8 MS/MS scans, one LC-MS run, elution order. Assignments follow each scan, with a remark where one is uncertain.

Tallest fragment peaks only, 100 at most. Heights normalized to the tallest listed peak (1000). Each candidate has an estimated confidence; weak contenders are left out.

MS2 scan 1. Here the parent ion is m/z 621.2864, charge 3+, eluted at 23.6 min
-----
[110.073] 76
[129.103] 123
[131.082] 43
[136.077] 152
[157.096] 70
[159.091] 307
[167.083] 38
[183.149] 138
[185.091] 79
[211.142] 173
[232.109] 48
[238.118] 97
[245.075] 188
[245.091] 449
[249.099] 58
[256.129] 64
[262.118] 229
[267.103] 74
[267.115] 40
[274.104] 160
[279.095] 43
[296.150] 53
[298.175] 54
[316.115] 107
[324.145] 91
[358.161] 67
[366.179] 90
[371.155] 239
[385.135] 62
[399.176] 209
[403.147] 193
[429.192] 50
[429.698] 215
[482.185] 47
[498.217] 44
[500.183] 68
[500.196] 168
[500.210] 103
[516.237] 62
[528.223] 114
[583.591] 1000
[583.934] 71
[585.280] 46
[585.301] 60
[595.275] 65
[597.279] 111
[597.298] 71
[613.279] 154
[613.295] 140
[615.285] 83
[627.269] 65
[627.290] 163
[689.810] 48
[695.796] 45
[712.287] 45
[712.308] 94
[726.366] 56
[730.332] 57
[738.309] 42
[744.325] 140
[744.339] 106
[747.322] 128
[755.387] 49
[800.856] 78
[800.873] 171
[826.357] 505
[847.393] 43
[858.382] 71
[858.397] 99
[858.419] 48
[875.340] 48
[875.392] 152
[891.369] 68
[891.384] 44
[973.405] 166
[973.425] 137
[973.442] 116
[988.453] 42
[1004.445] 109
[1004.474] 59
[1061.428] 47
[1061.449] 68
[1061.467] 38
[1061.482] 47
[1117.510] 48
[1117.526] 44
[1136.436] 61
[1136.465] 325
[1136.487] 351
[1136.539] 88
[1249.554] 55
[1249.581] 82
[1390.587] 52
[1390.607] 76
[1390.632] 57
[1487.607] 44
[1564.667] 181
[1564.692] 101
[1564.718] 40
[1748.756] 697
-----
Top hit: LPSADEIYDCKVEHWG (99%)
Intensity explained: 58%
Order not shown by the fragments: W15-G16
Annotated peaks: {"262.118": "y2", "399.176": "y3", "528.223": "y4", "627.290": "y5", "755.387": "y6", "858.397": "y7", "429.698": "y7^2", "973.425": "y8", "1136.487": "y9", "1249.554": "y10", "689.810": "y11^2", "747.322": "y12^2", "1564.667": "y13", "826.357": "y14^2", "1748.756": "y15", "583.591": "y15^3", "211.142": "b2", "298.175": "b3", "613.279": "b6", "726.366": "b7", "1004.445": "b9", "800.873": "b14^2", "738.309": "y12-18^2", "595.275": "b6-18", "183.149": "a2", "615.285": "prec-18^3", "238.118": "internal PSA-18", "256.129": "internal PSA", "274.104": "internal SAD", "316.115": "internal ADE", "358.161": "internal DEI", "366.179": "internal VEH", "371.155": "internal PSAD", "403.147": "internal SADE", "500.196": "internal PSADE", "110.073": "immonium H", "136.077": "immonium Y", "159.091": "immonium W"}

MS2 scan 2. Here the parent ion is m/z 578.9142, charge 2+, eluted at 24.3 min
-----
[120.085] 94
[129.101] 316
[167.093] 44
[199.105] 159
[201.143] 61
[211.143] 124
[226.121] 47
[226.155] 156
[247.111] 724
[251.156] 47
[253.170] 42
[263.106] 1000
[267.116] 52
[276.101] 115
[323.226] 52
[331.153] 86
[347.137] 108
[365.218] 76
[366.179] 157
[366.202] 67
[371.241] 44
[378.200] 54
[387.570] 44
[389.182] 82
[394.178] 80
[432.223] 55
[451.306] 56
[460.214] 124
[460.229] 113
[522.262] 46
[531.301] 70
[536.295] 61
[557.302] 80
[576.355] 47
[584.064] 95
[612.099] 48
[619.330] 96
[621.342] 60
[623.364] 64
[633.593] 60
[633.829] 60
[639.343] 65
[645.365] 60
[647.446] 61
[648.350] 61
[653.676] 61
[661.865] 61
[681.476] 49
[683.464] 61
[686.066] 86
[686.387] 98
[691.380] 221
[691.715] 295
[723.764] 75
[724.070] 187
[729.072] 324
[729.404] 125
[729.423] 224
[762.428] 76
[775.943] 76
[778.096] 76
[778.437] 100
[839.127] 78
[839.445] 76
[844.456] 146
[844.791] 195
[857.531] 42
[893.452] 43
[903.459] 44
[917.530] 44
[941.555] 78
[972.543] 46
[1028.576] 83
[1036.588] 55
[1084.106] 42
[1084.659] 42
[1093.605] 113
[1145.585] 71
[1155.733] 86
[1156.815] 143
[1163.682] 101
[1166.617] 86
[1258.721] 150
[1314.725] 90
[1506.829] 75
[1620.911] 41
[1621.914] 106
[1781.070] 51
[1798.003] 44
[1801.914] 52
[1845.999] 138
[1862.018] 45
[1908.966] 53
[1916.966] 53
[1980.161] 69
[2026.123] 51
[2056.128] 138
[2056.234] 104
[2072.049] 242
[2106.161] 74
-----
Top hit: no reliable match

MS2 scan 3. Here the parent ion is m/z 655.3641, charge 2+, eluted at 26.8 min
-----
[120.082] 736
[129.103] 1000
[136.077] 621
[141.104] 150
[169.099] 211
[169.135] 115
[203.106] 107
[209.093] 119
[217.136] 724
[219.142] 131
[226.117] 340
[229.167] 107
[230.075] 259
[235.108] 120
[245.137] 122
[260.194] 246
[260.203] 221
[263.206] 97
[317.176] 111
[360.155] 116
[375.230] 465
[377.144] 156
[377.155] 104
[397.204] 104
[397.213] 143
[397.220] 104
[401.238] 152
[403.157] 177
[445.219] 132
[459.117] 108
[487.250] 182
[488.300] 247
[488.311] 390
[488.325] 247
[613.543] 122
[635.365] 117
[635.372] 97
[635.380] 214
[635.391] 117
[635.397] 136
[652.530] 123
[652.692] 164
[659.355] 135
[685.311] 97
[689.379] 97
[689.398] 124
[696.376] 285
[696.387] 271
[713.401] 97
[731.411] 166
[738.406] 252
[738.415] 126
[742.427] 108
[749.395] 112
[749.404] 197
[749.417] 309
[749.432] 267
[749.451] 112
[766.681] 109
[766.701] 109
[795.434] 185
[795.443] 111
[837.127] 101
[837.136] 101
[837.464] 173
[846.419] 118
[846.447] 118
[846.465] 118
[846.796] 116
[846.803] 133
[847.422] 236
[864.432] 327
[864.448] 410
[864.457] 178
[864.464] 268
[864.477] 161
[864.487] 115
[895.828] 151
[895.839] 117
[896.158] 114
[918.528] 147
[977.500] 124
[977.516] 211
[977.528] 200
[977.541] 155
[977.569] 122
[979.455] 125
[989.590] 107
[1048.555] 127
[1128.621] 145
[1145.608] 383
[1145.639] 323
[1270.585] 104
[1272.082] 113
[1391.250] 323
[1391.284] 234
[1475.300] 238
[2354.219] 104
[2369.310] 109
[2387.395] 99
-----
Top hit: no peptide assigned

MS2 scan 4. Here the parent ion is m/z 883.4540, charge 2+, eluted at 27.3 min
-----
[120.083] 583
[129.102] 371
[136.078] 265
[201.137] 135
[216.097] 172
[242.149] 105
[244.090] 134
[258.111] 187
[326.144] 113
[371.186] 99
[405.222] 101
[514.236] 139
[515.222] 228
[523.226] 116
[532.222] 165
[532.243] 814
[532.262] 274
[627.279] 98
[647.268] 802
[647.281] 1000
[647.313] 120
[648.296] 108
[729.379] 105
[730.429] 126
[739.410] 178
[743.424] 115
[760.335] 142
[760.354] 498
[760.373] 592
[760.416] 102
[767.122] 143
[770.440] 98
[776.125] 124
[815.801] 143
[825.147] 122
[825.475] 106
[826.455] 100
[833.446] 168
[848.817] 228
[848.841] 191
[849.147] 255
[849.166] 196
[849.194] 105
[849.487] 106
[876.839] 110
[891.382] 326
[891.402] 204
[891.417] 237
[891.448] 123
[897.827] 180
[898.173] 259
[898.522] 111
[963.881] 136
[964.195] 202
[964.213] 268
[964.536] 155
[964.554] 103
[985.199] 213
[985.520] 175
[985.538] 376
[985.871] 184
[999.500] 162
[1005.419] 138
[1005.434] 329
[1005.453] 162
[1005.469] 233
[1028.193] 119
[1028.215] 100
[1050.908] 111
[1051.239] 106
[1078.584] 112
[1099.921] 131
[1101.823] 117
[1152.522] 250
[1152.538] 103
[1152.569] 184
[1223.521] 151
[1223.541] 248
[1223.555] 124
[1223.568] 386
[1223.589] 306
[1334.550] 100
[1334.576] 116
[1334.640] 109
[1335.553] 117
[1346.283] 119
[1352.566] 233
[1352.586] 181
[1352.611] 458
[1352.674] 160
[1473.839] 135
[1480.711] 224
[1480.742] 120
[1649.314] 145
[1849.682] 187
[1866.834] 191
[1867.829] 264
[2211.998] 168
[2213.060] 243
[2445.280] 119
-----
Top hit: KM(ox)NSLGVLFLDENRN (90%)
Intensity explained: 16%
Order not shown by the fragments: K1-G6, V7-F9, E12-N15
Annotated peaks: {"532.243": "y4", "647.268": "y5", "760.354": "y6", "647.313": "b6", "514.236": "y4-18", "515.222": "y4-17", "120.083": "immonium F"}

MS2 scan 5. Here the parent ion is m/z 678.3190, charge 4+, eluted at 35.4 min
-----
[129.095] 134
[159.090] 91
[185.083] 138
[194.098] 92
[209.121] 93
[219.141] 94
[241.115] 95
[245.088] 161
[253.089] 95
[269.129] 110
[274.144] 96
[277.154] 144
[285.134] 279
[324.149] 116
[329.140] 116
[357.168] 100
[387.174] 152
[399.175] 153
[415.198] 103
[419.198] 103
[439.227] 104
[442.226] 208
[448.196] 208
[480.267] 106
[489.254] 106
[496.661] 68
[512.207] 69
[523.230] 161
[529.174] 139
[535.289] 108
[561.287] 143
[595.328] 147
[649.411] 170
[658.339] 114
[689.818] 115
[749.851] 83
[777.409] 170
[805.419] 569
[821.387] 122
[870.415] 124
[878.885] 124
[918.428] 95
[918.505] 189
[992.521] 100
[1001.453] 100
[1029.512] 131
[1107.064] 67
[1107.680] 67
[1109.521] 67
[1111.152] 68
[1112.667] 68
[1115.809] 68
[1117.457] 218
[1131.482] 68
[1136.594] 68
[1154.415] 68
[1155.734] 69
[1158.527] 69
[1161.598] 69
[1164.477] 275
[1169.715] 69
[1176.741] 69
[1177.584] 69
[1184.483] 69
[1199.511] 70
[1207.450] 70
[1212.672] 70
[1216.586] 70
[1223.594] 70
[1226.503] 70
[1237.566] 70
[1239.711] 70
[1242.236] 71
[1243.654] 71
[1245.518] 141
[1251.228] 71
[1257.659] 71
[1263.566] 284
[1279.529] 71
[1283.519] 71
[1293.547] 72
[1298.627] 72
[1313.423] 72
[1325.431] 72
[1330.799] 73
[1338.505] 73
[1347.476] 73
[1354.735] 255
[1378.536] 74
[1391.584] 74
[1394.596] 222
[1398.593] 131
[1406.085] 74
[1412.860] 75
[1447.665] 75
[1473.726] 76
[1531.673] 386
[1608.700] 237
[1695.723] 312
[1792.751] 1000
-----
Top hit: FHYLPFLPSTEDVYDCRVEHWG (99%)
Intensity explained: 33%
Order not shown by the fragments: F1-H2, T10-D12, Y14-E19, H20-G22
Annotated peaks: {"399.175": "y3", "1164.477": "y9", "1263.566": "y10", "1608.700": "y13", "1695.723": "y14", "1792.751": "y15", "285.134": "b2", "448.196": "b3", "561.287": "b4", "658.339": "b5", "805.419": "b6", "918.505": "b7", "1447.665": "b12", "1216.586": "b20-17^2", "777.409": "a6", "159.090": "immonium W"}

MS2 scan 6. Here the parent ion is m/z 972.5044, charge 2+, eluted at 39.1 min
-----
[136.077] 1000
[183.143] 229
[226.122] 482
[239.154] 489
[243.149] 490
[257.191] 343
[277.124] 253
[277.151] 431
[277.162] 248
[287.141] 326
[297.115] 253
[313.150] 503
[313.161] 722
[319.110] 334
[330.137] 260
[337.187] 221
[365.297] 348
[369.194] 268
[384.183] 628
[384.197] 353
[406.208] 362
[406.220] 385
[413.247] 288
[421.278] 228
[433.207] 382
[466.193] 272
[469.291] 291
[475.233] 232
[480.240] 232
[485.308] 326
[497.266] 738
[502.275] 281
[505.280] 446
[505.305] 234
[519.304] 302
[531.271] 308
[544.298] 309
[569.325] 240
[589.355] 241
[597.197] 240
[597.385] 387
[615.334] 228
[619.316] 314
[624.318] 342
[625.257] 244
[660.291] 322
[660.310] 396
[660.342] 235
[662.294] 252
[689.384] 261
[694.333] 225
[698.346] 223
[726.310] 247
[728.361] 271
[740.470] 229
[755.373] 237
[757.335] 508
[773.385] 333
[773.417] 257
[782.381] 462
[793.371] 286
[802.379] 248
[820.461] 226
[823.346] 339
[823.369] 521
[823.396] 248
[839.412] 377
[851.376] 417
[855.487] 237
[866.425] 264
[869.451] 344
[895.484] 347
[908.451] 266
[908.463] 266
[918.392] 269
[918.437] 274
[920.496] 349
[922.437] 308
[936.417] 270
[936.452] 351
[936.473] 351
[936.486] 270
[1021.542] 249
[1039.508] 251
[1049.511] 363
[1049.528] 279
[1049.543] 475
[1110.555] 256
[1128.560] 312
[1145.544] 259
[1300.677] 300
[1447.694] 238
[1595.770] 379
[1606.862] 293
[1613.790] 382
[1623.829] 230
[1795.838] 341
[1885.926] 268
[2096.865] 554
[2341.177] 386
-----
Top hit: LPSQAFEYILYNKGIMG (99%)
Intensity explained: 18%
Order not shown by the fragments: L1-A5, K13-I15, M16-G17
Annotated peaks: {"505.280": "y5", "619.316": "y6", "782.381": "y7", "895.484": "y8", "1300.677": "y11", "497.266": "b5", "773.385": "b7", "936.452": "b8", "1049.528": "b9", "869.451": "b15^2", "480.240": "b5-17", "755.373": "b7-18", "918.437": "b8-18", "908.451": "a8", "136.077": "immonium Y"}

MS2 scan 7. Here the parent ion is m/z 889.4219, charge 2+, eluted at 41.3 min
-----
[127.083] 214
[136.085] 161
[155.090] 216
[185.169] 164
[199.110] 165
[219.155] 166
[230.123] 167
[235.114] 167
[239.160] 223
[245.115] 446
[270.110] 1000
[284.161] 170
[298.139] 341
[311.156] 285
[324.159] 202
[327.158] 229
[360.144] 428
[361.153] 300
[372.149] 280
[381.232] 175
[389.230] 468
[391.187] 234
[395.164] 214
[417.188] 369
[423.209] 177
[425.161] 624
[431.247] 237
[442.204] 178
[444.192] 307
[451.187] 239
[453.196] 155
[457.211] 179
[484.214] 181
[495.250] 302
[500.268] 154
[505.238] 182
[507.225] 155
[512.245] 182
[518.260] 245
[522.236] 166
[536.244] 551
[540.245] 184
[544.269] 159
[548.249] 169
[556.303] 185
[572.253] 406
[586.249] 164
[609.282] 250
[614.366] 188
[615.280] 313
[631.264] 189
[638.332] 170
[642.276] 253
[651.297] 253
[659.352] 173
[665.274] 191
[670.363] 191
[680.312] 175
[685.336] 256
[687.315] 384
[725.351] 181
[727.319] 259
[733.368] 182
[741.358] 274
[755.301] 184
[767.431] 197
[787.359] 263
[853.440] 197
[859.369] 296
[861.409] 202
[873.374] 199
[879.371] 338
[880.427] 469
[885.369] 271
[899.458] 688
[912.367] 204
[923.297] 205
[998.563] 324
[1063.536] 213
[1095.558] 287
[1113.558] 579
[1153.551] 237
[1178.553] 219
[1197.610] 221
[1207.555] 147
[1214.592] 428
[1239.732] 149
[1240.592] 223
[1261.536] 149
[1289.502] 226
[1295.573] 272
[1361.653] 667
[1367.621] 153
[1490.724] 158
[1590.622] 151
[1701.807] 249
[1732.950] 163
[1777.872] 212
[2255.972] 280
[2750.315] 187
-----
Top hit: GPDFFTDVITIETADH (90%)
Intensity explained: 17%
Order not shown by the fragments: G1-D3, D7-V8, I9-H16
Annotated peaks: {"899.458": "y8", "1113.558": "y10", "1214.592": "y11", "1361.653": "y12", "270.110": "b3", "879.371": "b8", "1490.724": "y13-18", "880.427": "prec-18^2"}

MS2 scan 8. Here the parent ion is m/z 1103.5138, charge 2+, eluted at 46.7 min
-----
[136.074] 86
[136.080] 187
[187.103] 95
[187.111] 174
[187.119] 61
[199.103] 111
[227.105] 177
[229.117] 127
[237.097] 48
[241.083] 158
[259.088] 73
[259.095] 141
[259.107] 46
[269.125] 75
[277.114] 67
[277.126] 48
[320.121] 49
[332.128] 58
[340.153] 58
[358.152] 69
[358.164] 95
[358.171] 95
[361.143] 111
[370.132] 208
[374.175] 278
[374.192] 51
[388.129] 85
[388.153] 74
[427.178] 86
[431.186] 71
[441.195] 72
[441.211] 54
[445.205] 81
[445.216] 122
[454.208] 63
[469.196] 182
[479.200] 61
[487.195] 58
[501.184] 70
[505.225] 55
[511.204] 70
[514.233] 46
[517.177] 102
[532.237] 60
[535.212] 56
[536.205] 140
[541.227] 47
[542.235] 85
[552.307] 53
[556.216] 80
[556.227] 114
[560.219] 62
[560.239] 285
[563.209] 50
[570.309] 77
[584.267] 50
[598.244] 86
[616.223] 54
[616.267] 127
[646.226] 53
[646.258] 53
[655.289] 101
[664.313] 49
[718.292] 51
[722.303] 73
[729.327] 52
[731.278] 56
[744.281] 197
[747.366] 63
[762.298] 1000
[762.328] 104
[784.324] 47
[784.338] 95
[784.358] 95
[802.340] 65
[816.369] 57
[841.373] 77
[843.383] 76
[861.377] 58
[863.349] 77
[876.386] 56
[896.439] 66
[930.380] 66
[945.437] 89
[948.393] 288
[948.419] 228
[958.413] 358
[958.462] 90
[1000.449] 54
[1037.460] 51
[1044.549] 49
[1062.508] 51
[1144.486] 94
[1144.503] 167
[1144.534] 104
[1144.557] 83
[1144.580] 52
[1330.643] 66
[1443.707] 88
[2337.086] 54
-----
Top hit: EEEVEFISVPVPEFADSDPA (90%)
Intensity explained: 17%
Order not shown by the fragments: E5-F6, S8-V9, P10-V11, P12-E13, F14-D18, P19-A20
Annotated peaks: {"187.111": "y2", "722.303": "y7", "948.393": "y9", "1144.503": "y11", "1443.707": "y14", "259.095": "b2", "388.129": "b3", "487.195": "b4", "876.386": "b7", "1062.508": "b9", "930.380": "y9-18", "241.083": "b2-18", "469.196": "b4-18", "598.244": "b5-18", "945.437": "b8-18"}

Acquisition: The sample originates from Homo sapiens. Conditions of this sample: run type: fraction series; strain: IHW09093; material: HLA-homozygous B lymphoblastoid cells; medium: RPMI with 15% fetal bovine serum and sodium pyruvate; extract: HLA-DQ-bound peptides (SPVL3 antibody affinity eluate); fraction: RP-HPLC fraction 26. A protease was not used on the sample before the peptides were measured. Measured on TripleTOF 5600.